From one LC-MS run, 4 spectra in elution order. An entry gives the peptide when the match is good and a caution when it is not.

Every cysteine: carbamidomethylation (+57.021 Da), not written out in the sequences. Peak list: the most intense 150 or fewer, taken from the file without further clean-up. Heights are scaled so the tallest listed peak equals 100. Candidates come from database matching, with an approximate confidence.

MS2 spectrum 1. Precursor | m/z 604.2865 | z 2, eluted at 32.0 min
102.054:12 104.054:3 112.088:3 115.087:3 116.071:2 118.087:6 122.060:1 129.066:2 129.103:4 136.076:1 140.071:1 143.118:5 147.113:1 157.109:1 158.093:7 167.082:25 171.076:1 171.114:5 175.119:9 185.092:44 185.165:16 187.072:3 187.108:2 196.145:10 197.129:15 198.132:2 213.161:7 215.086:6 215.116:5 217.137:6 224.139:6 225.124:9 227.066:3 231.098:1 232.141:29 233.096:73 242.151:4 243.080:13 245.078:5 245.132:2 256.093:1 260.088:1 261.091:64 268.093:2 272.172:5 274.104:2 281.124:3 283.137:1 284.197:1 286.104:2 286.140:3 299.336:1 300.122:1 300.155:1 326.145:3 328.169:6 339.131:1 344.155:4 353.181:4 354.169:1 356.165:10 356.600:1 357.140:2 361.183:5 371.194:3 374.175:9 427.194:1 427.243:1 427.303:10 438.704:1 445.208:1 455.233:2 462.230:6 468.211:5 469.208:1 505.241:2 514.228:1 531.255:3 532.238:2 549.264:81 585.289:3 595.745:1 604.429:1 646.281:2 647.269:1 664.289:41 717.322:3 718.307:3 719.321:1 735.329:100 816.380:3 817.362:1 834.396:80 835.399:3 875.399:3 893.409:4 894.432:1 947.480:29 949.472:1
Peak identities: nothing assigned
Top hit: unidentified

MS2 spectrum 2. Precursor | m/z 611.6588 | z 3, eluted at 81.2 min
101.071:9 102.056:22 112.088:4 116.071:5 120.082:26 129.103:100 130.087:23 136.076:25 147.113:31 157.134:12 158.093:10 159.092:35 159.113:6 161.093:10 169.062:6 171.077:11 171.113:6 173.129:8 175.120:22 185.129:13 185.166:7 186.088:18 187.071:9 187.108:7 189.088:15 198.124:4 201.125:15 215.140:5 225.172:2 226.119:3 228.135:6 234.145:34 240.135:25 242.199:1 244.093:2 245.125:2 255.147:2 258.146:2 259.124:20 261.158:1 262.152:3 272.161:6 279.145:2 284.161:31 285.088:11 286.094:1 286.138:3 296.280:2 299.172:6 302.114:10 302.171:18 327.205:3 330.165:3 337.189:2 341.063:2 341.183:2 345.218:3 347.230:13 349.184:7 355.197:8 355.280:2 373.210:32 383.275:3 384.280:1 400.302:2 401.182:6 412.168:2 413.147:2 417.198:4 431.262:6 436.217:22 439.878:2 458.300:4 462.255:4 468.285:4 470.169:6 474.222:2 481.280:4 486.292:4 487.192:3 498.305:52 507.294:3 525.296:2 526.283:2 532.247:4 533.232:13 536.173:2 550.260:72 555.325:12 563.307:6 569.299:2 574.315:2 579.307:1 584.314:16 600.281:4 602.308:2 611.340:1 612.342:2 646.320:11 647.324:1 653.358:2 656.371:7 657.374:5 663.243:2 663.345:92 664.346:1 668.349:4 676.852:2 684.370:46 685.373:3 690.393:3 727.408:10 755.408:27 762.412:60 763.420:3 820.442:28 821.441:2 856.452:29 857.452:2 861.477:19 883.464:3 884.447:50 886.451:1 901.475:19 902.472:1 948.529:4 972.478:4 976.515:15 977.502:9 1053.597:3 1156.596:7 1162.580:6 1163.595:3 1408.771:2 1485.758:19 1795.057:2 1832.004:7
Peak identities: 101.071: immonium Q, 112.088: immonium R-NH3, 158.093: y1-NH3, 159.092: immonium W, 161.093: a2, 171.077: b2-H2O, 175.120: y1, 189.088: b2, 245.125: y2-NH3, 262.152: y2, 272.161: internal SLA, 284.161: b3-H2O, 299.172: internal IGQ, 302.171: b3, 327.205: internal VLN, 349.184: y3, 355.197: b4-H2O, 373.210: b4, 401.182: internal WDV, 436.217: y4, 458.300: a5, 468.285: b5-H2O, 486.292: b5, 487.192: internal GQWD, 532.247: y5-H2O, 533.232: y5-NH3, 550.260: y5, 646.320: y6-NH3, 647.324: y6-NH3 isotope, 653.358: b7-H2O, 663.345: y6, 664.346: y6 isotope, 762.412: y7, 763.420: y7 isotope, 861.477: y8, 972.478: b9, 976.515: y9, 1162.580: y10
Top hit: TSLAIGQWDVVLNSSSR (moderate)

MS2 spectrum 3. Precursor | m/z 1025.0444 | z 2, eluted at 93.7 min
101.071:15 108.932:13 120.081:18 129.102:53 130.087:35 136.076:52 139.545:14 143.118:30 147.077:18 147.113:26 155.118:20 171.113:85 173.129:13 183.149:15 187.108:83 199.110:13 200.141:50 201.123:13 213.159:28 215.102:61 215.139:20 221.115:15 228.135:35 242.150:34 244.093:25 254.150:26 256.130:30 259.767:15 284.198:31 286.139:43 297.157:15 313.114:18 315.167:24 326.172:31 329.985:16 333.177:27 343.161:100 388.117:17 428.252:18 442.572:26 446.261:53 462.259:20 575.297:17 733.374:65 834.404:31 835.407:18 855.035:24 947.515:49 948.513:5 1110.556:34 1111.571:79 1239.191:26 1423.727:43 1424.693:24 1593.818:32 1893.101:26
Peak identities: 129.102: y1-H2O, 130.087: y1-NH3, 136.076: immonium Y, 143.118: internal VA-CO, 147.113: y1, 171.113: internal VA, 187.108: a2, 215.102: b2, 215.139: internal LT, 228.135: internal VAG, 242.150: internal AGL, 284.198: internal LGI, 286.139: b3, 315.167: y3-H2O, 333.177: y3, 343.161: b4, 428.252: y4-H2O, 446.261: y4, 575.297: y5, 733.374: y7, 834.404: y8, 835.407: y8 isotope, 947.515: y9, 948.513: y9 isotope, 1110.556: y10, 1423.727: y13, 1593.818: y15
Top hit: DVAGLGIEALYLTGTELGEK (moderate)

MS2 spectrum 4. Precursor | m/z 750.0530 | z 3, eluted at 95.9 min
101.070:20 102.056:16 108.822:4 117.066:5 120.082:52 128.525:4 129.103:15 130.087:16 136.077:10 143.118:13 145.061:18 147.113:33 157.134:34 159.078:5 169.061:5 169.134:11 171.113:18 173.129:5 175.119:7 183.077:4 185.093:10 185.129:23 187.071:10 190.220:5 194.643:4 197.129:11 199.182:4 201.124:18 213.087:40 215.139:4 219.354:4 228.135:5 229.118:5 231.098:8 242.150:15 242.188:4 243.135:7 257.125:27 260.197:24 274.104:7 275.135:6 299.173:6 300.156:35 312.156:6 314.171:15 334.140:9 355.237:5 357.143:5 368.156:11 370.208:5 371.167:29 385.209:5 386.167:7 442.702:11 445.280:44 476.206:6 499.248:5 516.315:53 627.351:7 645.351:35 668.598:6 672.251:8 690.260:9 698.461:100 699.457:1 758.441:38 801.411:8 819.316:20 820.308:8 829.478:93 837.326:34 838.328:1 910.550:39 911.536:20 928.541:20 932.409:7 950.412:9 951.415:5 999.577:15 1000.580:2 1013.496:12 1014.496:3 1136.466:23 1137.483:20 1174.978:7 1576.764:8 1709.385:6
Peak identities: nothing assigned
Top hit: none found

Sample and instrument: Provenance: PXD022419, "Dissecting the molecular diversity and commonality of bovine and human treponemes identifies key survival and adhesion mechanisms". Conditions of this sample: organism: Treponema sp. T19; material: cell pellet. Proteins were proteolysed with trypsin. Which instrument? Q Exactive.